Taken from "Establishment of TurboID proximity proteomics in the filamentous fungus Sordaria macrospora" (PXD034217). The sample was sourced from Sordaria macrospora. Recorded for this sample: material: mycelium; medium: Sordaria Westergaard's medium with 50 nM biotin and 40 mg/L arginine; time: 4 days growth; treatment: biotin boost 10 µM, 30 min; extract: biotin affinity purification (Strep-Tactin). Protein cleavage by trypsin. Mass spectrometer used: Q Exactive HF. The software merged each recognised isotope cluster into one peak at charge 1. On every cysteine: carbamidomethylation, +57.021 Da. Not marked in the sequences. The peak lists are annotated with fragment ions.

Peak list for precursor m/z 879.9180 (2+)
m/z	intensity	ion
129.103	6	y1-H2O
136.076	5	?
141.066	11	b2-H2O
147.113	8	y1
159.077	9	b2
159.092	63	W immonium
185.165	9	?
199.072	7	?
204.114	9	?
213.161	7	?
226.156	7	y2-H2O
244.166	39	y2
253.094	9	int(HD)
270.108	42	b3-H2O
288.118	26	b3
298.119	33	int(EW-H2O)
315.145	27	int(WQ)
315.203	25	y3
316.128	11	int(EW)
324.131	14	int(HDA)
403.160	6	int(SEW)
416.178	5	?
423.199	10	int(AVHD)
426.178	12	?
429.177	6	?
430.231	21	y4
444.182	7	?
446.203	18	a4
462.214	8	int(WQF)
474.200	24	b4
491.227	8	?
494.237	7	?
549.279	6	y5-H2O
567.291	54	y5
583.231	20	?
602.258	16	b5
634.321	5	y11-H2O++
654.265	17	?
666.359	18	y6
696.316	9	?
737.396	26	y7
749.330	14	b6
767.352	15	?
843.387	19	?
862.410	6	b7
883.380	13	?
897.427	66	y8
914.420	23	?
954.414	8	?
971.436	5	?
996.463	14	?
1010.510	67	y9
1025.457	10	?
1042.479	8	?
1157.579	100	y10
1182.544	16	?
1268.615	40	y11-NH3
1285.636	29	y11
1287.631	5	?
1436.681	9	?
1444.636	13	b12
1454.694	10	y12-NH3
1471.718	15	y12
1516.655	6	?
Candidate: ASEWQFLCAVHDAPK
Assignment confidence: near certain, 99%
Modifications: only the fixed ones; Molecular formula: C79H115N21O23S; Precursor error: +1.1 ppm; Share of listed intensity explained: 76%; Backbone bonds with an ion: 13 of 14; Observed mass: 1757.821 Da; Order not fixed by the main ion series: A1-S2